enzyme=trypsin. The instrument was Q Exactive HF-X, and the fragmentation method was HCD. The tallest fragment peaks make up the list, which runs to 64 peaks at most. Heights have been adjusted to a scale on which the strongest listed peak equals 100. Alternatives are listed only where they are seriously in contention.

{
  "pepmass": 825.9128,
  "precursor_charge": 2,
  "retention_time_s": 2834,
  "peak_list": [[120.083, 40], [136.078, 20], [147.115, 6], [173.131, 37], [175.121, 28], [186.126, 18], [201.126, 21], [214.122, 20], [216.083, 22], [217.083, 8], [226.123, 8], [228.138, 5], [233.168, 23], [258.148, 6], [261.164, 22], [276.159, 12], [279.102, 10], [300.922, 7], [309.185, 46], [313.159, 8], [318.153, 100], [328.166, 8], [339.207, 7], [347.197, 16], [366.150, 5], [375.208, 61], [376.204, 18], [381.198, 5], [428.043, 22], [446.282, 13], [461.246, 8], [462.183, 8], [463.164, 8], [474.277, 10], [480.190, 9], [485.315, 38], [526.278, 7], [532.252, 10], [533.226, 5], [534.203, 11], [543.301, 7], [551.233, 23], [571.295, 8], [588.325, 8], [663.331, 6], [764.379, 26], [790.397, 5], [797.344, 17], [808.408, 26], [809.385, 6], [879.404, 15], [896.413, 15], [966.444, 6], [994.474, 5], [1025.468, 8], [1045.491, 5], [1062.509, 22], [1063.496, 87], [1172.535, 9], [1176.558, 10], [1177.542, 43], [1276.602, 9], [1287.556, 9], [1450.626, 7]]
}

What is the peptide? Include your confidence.
FLNVNPSN(deam)TTWSNR
Reliability: confident, 99%

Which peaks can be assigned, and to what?
  1063.496 y9
  375.208 b3
  1177.542 y10
  120.083 immonium F
  175.121 y1
  764.379 y6
  233.168 a2
  261.164 b2
  879.404 y7
  446.282 a4
  474.277 b4
  532.252 y9++
  1276.602 y11
  328.166 int NVN
  571.295 b5-NH3
  588.325 b5
  966.444 y8
  663.331 y5
  1045.491 y9-H2O

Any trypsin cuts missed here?
There are none.

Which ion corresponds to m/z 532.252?
The ion y9++ accounts for m/z 532.252: the last 9 residues (PSNTTWSNR), charge 2+.

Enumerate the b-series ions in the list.
b2, b3, b4 and b5.

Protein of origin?
Transketolase (tkt, A0A1D2K664, Brochothrix thermosphacta), residues 46 to 59.